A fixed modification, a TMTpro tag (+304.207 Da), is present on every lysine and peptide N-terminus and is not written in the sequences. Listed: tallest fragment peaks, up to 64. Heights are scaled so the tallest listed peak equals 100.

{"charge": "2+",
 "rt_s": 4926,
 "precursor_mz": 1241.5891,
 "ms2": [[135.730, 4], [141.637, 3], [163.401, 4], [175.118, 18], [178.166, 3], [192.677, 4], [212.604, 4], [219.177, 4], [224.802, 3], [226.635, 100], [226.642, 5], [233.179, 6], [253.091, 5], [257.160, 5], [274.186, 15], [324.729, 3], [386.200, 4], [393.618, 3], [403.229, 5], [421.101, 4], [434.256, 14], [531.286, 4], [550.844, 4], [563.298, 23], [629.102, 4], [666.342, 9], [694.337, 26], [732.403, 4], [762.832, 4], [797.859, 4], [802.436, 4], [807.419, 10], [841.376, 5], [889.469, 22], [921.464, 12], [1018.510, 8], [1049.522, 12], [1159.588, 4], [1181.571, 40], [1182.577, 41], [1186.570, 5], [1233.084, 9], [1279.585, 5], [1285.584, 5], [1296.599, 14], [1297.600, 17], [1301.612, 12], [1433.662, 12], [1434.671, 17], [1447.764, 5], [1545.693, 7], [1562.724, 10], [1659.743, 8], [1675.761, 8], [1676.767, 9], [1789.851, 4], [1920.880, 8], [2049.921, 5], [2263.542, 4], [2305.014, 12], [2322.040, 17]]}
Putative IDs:
1) EEMLNQHDYESASLQEVR	firm
PTMs: only the fixed ones | Elemental formula: C98[13C]7H165N27[15N]2O38S | Theoretical neutral mass: 2481.1767 Da | Precursor mass error: -5.2 ppm | Matched intensity: 59% | Bond coverage: 15 of 17 | Protein match: Alpha-actinin-3 (Actn3, O88990) | Location: 427-444 | Protein's organism: Mus musculus | Observed mass: 2481.164 Da
Assigned peaks: 175.118 -> y1, 253.091 -> internal HD, 257.160 -> y2-NH3, 274.186 -> y2, 386.200 -> y3-NH3, 403.229 -> y3, 434.256 -> b1, 531.286 -> y4, 563.298 -> b2, 666.342 -> a3, 694.337 -> b3, 802.436 -> y7, 807.419 -> b4, 889.469 -> y8, 921.464 -> b5, 1018.510 -> y9, 1049.522 -> b6, 1181.571 -> y10, 1182.577 -> y10 isotope, 1186.570 -> b7, 1233.084 -> precursor-NH3++, 1279.585 -> y11-NH3, 1296.599 -> y11, 1297.600 -> y11 isotope, 1301.612 -> b8, 1433.662 -> y12, 1434.671 -> y12 isotope, 1675.761 -> y14, 1676.767 -> y14 isotope

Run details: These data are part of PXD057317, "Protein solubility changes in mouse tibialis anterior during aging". The sample was taken from Mus musculus. The study examines age-related changes in protein solubility (the insoluble proteome) in mouse tibialis anterior muscle. Soluble and insoluble tissue fractions from mice of different ages were labelled with 18-plex TMT, pooled, and fractionated before LC-MS/MS. Recorded for this sample: material: tibialis anterior muscle; fraction: 30. Enzyme used for proteolysis: trypsin. The measurements used Orbitrap Exploris 480 as the mass spectrometer and HCD for fragmentation.